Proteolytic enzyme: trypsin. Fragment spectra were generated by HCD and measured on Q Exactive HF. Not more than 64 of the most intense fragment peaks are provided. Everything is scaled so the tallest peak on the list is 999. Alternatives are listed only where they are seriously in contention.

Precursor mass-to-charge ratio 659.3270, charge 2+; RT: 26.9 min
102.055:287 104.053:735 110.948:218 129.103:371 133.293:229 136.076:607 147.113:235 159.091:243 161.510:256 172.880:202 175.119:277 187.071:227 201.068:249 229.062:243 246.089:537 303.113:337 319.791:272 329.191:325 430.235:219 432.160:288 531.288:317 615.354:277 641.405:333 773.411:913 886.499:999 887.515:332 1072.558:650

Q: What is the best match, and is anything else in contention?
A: MNGELIETTPGR (near certain, 99%)

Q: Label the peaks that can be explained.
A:
102.055	immonium E
104.053	immonium M
175.119	y1
187.071	GE internal
229.062	b2-NH3
246.089	b2
303.113	b3
329.191	y3
430.235	y4
432.160	b4
531.288	y5
773.411	y7
886.499	y8
1072.558	y10

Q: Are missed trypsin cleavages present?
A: Missed sites: 0.

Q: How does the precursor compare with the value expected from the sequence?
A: Expected m/z 659.3270; deviation 0.0 ppm.

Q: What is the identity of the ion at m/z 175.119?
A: Ion y1 is the peak at m/z 175.119: the last residue (R), charge 1+.